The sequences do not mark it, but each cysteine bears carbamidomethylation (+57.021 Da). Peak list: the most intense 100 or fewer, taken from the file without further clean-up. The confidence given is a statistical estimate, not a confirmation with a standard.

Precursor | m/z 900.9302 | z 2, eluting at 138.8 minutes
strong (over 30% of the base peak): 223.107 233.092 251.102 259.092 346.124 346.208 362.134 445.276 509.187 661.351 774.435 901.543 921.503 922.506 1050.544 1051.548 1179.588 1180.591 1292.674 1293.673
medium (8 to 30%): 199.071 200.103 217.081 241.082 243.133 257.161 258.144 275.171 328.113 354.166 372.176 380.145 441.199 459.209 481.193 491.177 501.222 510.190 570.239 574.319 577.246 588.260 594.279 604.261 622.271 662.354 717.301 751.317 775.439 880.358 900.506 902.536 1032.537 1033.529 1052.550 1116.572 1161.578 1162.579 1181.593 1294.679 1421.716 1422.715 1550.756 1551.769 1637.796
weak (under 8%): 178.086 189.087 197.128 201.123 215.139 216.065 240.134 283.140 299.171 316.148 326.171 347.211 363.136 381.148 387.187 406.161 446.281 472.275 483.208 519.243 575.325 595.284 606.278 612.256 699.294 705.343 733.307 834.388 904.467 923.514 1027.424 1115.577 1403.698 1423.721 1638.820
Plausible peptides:
- YSEELEEFLSEVAQK, very strong, 99%
Elemental formula: C80H121N17O30 | Explained intensity: 86% | Organism: Aquifex aeolicus | Precursor neutral mass: 1799.846 Da | Order taken from the database: Q14-K15
Peak assignments:
189.09  internal SE-CO
199.07  internal SE-H2O
200.10  internal AQ
201.12  internal LS
215.14  internal EL-CO
217.08  internal SE
223.11  a2
233.09  b2-H2O
241.08  internal EE-H2O
243.13  internal EL
251.10  b2
257.16  y2-H2O
258.14  y2-NH3
259.09  internal EE
275.17  y2
299.17  internal VAQ
316.15  internal SEV
328.11  internal SEE-H2O
346.12  internal SEE
346.21  y3
347.21  y3 iso1
354.17  internal EEL-H2O
362.13  b3-H2O
363.14  b3-H2O iso1
372.18  internal EEL
380.15  b3
381.15  b3 iso1
387.19  internal SEVA
406.16  internal EEF
445.28  y4
446.28  y4 iso1
459.21  internal SEEL
481.19  a4
491.18  b4-H2O
501.22  internal EELE
509.19  b4
510.19  b4 iso1
519.24  internal LEEF
574.32  y5
575.33  y5 iso1
594.28  a5
595.28  a5 iso1
604.26  b5-H2O
622.27  b5
661.35  y6
662.35  y6 iso1
733.31  b6-H2O
751.32  b6
774.44  y7
775.44  y7 iso1
880.36  b7
921.50  y8
922.51  y8 iso1
923.51  y8 iso2
1027.42  b8
1032.54  y9-H2O
1050.54  y9
1051.55  y9 iso1
1052.55  y9 iso2
1161.58  y10-H2O
1162.58  y10-H2O iso1
1179.59  y10
1180.59  y10 iso1
1181.59  y10 iso2
1292.67  y11
1293.67  y11 iso1
1294.68  y11 iso2
1403.70  y12-H2O
1421.72  y12
1422.72  y12 iso1
1423.72  y12 iso2
1550.76  y13
1551.77  y13 iso1
1637.80  y14

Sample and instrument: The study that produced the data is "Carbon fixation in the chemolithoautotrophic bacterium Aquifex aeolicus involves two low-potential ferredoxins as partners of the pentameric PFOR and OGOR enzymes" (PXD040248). Source species: Aquifex aeolicus. Sample conditions: strain: VF5; material: cells; medium: SME mineral medium with thiosulfate under H2/CO2; time: late exponential phase; extract: total protein extract (5% SDS), S-Trap digestion. Protein digestion was performed with trypsin. Acquisition details: instrument Q Exactive, fragmentation HCD.